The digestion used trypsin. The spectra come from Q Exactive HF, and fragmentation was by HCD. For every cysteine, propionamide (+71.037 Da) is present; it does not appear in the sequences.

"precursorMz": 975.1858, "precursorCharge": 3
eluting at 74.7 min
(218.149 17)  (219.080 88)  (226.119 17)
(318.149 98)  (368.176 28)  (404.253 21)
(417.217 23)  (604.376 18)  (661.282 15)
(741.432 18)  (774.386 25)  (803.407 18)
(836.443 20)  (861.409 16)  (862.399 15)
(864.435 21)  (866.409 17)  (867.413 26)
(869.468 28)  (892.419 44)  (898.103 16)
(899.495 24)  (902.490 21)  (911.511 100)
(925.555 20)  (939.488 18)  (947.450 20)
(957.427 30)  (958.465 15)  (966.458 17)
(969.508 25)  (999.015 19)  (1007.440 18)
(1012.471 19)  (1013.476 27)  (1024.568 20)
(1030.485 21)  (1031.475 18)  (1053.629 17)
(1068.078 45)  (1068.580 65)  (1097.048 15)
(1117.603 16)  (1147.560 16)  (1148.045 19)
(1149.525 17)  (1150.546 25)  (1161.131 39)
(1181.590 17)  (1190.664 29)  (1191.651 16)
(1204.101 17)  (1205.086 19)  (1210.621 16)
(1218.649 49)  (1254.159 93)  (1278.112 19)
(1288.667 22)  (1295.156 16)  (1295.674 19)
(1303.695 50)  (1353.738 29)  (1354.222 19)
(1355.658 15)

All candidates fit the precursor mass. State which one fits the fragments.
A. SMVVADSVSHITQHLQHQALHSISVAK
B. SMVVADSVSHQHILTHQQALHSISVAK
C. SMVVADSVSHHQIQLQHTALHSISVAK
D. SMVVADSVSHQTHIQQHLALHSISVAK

Option A.

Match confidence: 0.99
Peak assignments: 218.149 (y2), 219.080 (b2), 318.149 (b3), 404.253 (y4), 417.217 (b4), 604.376 (y6), 741.432 (y7), 803.407 (b15 2+), 869.468 (y24 3+), 899.495 (y16 2+), 902.490 (y25 3+), 925.555 (y9), 969.508 (p-NH3 3+), 1013.476 (b10), 1024.568 (y18 2+), 1068.078 (y19 2+), 1068.580 (y19 2+ iso1), 1117.603 (y20 2+), 1161.131 (y21 2+), 1190.664 (y11), 1204.101 (b22 2+), 1218.649 (y22 2+), 1254.159 (y23 2+), 1295.156 (b24-H2O 2+), 1303.695 (y24 2+), 1355.658 (b13)